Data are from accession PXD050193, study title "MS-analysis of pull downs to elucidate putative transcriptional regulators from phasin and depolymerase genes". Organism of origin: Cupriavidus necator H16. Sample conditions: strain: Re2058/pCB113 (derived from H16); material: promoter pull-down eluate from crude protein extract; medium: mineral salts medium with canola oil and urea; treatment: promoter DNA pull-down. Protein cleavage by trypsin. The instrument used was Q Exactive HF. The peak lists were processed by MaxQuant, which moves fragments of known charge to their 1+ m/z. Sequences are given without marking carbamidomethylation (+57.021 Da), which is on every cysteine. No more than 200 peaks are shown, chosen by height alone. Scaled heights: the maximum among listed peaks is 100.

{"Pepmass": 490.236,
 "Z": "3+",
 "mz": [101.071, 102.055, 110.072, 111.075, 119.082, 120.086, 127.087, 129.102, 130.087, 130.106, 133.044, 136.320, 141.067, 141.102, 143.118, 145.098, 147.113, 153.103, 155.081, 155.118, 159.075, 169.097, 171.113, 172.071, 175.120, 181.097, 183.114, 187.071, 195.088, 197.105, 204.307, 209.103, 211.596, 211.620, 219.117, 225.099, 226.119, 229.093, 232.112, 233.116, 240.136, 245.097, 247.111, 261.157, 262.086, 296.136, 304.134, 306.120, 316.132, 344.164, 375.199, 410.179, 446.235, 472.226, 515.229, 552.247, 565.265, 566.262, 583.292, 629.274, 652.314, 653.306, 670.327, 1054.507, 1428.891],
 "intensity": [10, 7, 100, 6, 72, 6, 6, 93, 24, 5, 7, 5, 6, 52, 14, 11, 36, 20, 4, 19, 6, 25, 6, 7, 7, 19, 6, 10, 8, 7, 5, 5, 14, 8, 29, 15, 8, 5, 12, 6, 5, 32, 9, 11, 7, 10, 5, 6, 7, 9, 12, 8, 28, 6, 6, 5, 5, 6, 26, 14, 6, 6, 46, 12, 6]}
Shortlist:
* APM[Oxidation]VGNNVSHANNK (99%)
Modified residues: oxidation on M3; Formula: C59H97N21O21S; Matched intensity: 67%; Bonds covered: 10 of 13; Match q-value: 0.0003; Protein: Large ribosomal subunit protein bL28 (rpmB, Q0K7B2); Residues: 11-24; Protein's organism: Cupriavidus necator; Stretches of unproven order: A1-P2, N6-V8
Labelled peaks: immonium H (110.072), y1-H2O (129.102), a2 (141.102), y6 (670.327), y1 (147.113), int. PM[Oxidation] (245.097), int. M[Oxidation]V-CO (219.117), y4 (446.235), y5 (583.292), b2 (169.097), y1-NH3 (130.087), int. SH (225.099), int. PM[Oxidation]VGNN (629.274), y10 (1054.507), y3 (375.199), y2 (261.157), int. SHA (296.136), int. PM[Oxidation]V (344.164), int. M[Oxidation]V (247.111), int. SHAN (410.179), b3 (316.132), int. GN (172.071), int. SH-CO (197.105), y5-NH3 (566.262), int. PM[Oxidation]VGN (515.229), immonium H 13C (111.075), y6-NH3 (653.306), b5 (472.226), y6-H2O (652.314), y1-H2O 13C (130.106), int. M[Oxidation]VG (304.134), int. NN (229.093), int. HA (209.103)